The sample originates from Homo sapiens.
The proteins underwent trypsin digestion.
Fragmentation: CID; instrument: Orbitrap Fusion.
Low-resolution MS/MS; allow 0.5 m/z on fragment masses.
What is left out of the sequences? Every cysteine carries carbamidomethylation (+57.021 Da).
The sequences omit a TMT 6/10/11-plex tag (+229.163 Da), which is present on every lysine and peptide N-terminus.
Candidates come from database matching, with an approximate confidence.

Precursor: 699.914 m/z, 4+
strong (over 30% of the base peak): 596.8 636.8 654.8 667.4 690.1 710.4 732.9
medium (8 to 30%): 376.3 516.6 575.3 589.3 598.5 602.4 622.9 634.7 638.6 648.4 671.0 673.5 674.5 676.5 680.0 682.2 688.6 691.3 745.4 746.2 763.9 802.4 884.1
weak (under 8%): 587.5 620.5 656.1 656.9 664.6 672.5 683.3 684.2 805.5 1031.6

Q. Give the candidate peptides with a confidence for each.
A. IGSGGFGLIYLAFPTNKPEK
How sure: confident, 99%

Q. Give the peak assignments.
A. 376.3 (y1+), 602.4 (y3+), 636.8 (y7++), 654.8 (b11++), 690.1 (b12++), 710.4 (y8++), 732.9 (y15+++), 745.4 (y9++), 763.9 (b13++), 802.4 (y10++), 805.5 (b7+), 1031.6 (b9+)